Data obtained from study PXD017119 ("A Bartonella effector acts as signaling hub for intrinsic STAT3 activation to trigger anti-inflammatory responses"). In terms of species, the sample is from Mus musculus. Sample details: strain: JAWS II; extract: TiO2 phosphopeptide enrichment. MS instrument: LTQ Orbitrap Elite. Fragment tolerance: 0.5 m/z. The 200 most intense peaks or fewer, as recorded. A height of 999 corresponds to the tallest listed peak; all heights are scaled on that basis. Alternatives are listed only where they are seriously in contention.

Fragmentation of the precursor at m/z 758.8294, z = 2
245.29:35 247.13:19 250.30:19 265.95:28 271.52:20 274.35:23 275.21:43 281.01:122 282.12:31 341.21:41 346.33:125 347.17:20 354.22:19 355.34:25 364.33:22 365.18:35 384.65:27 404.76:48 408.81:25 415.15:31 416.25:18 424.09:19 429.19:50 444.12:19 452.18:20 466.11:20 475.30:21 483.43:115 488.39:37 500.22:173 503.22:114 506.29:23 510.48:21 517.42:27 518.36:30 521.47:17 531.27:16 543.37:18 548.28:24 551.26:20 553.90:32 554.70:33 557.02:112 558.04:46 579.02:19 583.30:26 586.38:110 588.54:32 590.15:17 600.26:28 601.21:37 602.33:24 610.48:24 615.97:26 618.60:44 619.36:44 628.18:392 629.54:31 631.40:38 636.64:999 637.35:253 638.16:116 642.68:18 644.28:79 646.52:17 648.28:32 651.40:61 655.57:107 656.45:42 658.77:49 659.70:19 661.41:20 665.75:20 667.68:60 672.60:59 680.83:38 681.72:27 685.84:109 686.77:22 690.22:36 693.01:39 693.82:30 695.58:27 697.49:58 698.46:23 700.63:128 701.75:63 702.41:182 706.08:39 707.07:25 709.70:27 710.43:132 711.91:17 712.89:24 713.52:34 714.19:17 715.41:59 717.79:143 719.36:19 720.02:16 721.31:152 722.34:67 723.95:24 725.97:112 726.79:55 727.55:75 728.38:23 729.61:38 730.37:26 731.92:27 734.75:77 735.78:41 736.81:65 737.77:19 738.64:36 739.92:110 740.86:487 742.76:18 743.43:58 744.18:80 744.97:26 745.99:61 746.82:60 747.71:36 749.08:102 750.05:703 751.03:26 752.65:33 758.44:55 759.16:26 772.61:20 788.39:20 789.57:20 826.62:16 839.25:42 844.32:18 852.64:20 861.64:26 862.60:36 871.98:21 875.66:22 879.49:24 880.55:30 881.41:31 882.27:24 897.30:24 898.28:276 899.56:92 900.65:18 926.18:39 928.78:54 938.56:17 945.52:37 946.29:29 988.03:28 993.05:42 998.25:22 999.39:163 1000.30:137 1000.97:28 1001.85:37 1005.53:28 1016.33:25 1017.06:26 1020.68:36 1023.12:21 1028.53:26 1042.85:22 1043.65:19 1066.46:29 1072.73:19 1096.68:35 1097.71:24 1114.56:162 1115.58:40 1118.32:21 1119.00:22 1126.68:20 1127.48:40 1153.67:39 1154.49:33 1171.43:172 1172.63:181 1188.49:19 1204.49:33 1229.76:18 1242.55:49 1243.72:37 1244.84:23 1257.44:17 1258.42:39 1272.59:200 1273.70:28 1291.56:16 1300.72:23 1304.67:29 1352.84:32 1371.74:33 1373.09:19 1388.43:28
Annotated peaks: b2 = 245.29 | y3 = 275.21 | y4 or b3 = 346.33 | y5 = 483.43 | b5-H2O or y9++ = 500.22 | b5 = 518.36 | y11++ or b10++ = 586.38 | y12-H2O++ = 628.18 | y12++ = 636.64 | y7 = 655.57 | y7 isotope = 656.45 | b13++ = 685.84 | y13++ = 702.41 | precursor-H2O++ = 750.05 | y8 = 898.28 | y9 = 999.39 | y10 = 1114.56 | y10 isotope = 1115.58 | b10 or y11 = 1171.43 | b11 = 1242.55 | b11 isotope = 1243.72 | y12 = 1272.59 | y12 isotope = 1273.70
Assignment: LMTGDTY[Phospho]TAHAGAK
Confidence: confident
Runners-up: nothing close
PTMs: phosphorylation on Y7; Formula: C61H98N17O24PS; Monoisotopic mass: 1515.6429 Da; Error: +0.9 ppm; Matched intensity: 36%; Precursor neutral mass: 1515.644 Da; Stretches of unproven order: T3-G4, T8-A9, H10-A11, G12-A13